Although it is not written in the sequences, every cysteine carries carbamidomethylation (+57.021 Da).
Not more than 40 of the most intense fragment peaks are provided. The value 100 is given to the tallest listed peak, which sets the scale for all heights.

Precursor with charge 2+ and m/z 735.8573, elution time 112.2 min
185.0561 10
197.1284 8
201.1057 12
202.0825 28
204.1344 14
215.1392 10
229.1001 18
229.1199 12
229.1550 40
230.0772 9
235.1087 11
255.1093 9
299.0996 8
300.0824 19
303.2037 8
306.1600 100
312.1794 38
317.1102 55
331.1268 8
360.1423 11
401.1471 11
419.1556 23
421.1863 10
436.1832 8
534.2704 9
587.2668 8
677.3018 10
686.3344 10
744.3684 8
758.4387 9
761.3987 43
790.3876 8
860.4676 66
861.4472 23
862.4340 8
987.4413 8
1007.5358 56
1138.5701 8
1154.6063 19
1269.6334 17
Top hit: SNDFFVNLLDMR [99%]
Mods: none; Monoisotopic mass: 1469.6973 Da; Error: +1.9 ppm; Intensity explained: 59%; Termini: one end was not made by the enzyme; Residues the ladder does not order: S1-N2, N7-L8, M11-R12
Interpreted peaks:
185.0561 10 b2-17
197.1284 8 none
201.1057 12 none
202.0825 28 b2
204.1344 14 none
215.1392 10 none
229.1001 18 none
229.1199 12 int(LD)
229.1550 40 none
230.0772 9 int(ND)
235.1087 11 none
255.1093 9 none
299.0996 8 b3-18
300.0824 19 b3-17
303.2037 8 none
306.1600 100 y2
312.1794 38 none
317.1102 55 b3
331.1268 8 none
360.1423 11 none
401.1471 11 none
419.1556 23 none
421.1863 10 y3
436.1832 8 none
534.2704 9 y4
587.2668 8 none
677.3018 10 none
686.3344 10 none
744.3684 8 y6-17
758.4387 9 none
761.3987 43 y6
790.3876 8 none
860.4676 66 y7
861.4472 23 none
862.4340 8 none
987.4413 8 none
1007.5358 56 y8
1138.5701 8 none
1154.6063 19 y9
1269.6334 17 y10

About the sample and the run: Conditions of this sample: organism: Escherichia coli prey with Bdellovibrio bacteriovorus predator; strain: B. bacteriovorus HD100 Δbd0875 on E. coli S17-1; material: empty bdelloplasts enriched by Percoll gradient; genotype: predator deletion of bd0875 (MIDAS adhesin). Digestion of the proteins employed trypsin. Precursors were fragmented using HCD; instrument: Q Exactive.